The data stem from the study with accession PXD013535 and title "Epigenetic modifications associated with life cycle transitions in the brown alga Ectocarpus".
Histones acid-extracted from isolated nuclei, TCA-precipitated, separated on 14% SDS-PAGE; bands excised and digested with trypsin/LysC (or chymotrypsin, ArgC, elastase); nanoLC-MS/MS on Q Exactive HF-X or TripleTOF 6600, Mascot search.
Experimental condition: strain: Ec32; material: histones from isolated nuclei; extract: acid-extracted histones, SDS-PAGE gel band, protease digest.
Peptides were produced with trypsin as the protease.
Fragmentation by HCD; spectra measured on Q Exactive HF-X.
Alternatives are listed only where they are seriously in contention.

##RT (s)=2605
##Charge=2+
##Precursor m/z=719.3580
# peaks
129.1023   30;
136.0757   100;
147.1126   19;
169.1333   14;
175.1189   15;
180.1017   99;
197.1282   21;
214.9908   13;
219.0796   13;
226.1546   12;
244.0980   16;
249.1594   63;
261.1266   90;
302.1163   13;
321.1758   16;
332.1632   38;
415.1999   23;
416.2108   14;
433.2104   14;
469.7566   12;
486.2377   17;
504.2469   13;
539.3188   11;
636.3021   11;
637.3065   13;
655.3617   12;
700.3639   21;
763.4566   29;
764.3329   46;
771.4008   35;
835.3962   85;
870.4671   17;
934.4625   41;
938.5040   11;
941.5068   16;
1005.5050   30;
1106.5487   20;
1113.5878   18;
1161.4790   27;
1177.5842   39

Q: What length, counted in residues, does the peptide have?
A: A total of 15 residues.

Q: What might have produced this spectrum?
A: LM[Oxidation]ATAVAGAAM[Oxidation]EAAK, firm

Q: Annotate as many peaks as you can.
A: 147.1126 [y1], 636.3021 [y6], 835.3962 [y9], 934.4625 [y10], 1005.5050 [y11], 1106.5487 [y12], 1177.5842 [y13], 261.1266 [b2], 332.1632 [b3], 433.2104 [b4], 504.2469 [b5], 129.1023 [y1-H2O], 700.3639 [y8-CH4SO], 771.4008 [y9-CH4SO], 870.4671 [y10-CH4SO], 941.5068 [y11-CH4SO], 1113.5878 [y13-CH4SO], 197.1282 [b2-CH4SO], 415.1999 [b4-H2O], 486.2377 [b5-H2O], 539.3188 [b6-CH4SO]

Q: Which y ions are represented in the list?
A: y1, y6, y9, y10, y11, y12 and y13.